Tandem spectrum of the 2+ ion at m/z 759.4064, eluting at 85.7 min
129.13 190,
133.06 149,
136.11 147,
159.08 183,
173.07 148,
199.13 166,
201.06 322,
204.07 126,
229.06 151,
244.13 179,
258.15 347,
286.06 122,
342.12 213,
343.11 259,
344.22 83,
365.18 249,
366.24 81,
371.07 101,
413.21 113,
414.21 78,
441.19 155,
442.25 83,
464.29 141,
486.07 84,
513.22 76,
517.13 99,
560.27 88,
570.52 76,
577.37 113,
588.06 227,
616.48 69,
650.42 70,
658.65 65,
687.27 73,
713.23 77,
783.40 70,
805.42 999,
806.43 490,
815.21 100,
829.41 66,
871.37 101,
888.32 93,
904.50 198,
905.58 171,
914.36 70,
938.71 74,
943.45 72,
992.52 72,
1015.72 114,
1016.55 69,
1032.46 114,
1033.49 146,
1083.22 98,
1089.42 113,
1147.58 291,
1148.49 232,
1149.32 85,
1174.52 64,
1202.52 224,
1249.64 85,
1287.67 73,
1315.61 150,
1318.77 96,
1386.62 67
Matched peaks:
m/z 365.18: y3
m/z 464.29: y4
m/z 577.37: y5
m/z 805.42: y7
m/z 904.50: y8
m/z 1032.46: y9
m/z 1147.58: y10
m/z 201.06: b2
m/z 258.15: b3
m/z 371.07: b4
m/z 486.07: b5
m/z 713.23: b7
m/z 129.13: y1-H2O
m/z 560.27: y5-NH3
m/z 650.42: y12-H2O(2+)
m/z 173.07: a2
m/z 343.11: a4
m/z 366.24: y3 isotope
m/z 806.43: y7 isotope
m/z 1148.49: y10 isotope
Proposed sequence: AEGLDQVPMIVFAK
P(correct): 99%
Other possibilities: none close
Molecular formula: C69H112N16O20S | Monoisotopic mass: 1516.7960 Da | Error: +1.5 ppm | Cleavages seen: 9 of 13 | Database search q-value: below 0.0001 | Order not fixed by the main ion series: A1-E2, P8-M9, F12-K14

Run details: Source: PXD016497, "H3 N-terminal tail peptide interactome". Source organism: Xenopus laevis. Digestion enzyme: trypsin. Note that the data were acquired on Orbitrap Fusion with HCD fragmentation. Fragment m/z values are accurate only to about 0.5.